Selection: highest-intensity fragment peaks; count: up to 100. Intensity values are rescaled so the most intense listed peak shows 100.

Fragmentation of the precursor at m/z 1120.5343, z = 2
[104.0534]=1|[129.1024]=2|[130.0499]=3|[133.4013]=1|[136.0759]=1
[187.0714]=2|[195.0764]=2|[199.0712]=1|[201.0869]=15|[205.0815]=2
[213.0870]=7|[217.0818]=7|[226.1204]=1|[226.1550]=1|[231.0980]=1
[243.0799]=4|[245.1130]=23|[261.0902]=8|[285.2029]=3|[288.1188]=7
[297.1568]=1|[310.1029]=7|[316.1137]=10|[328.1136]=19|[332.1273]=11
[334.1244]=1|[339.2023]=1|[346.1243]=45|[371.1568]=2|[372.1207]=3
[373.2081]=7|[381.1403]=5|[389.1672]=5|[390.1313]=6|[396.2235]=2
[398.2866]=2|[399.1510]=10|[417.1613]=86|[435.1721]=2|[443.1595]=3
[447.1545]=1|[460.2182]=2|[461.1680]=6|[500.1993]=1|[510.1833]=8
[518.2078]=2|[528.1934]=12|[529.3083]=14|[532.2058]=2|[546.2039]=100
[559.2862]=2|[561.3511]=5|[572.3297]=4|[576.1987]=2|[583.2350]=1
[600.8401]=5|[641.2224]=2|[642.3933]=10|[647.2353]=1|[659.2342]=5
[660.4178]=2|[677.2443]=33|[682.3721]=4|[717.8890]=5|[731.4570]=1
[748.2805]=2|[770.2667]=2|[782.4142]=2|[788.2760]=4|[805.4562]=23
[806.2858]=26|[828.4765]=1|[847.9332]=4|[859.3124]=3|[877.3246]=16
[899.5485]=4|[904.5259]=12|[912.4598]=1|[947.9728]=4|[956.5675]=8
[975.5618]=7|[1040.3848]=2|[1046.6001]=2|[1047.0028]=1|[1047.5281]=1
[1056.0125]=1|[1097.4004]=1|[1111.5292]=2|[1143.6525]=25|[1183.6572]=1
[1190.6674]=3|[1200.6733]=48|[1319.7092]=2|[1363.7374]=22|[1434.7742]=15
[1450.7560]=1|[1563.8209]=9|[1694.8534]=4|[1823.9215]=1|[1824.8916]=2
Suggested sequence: (ac)-STDAEMEAYGPAAVYLRKPE
Confidence in the match: confident, 99%
Chemical formula: C98H150N24O34S; Monoisotopic mass: 2239.0467 Da; Precursor error: +3.3 ppm; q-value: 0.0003
Annotated peaks:
ion	m/z
Imm-M	104.05
b1	130.05
Imm-Y	136.08
internal DA	187.07
internal TD-H2O	199.07
internal AE	201.09
b2-H2O	213.09
internal TD	217.08
internal GPA	226.12
internal KP	226.16
b2	231.10
internal EM-H2O	243.08
y2	245.11
internal EM	261.09
internal RK	285.20
internal TDA	288.12
internal GPAA	297.16
internal DAE	316.11
b3-H2O	328.11
internal AEM	332.13
internal PAAV	339.20
b3	346.12
internal EME-H2O	372.12
y3	373.21
a4	389.17
internal EME	390.13
internal LRK	398.29
b4-H2O	399.15
b4	417.16
internal DAEM	447.15
internal AEME	461.17
a5	518.21
b5-H2O	528.19
y4	529.31
b5	546.20
internal YLRK	561.35
y10²⁺	572.33
y11²⁺	600.84
y5	642.39
b6-H2O	659.23
b6	677.24
y12²⁺	682.37
y13²⁺	717.89
y14²⁺	782.41
b7-H2O	788.28
y6	805.46
b7	806.29
y15²⁺	847.93
b8-H2O	859.31
b8	877.32
y7	904.53
y16²⁺	912.46
y17²⁺	947.97
y8	975.56
b9	1040.38
y9	1046.60
b19²⁺	1047.00
y19²⁺	1056.01
b10	1097.40
prec-H2O²⁺	1111.53
y10	1143.65
y11-NH3	1183.66
y11	1200.67
y12	1363.74
y13	1434.77
y14	1563.82
y15	1694.85

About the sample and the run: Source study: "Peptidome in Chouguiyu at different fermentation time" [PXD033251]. Sample organism: Siniperca chuatsi. Sample conditions: material: fermented fish (Chouguiyu); treatment: spontaneous fermentation; time: 8 days fermentation; extract: peptide extract (0.01 M HCl, ethanol deproteinised). The peptides were measured without protease digestion. Instrument and fragmentation method: Q Exactive HF, HCD.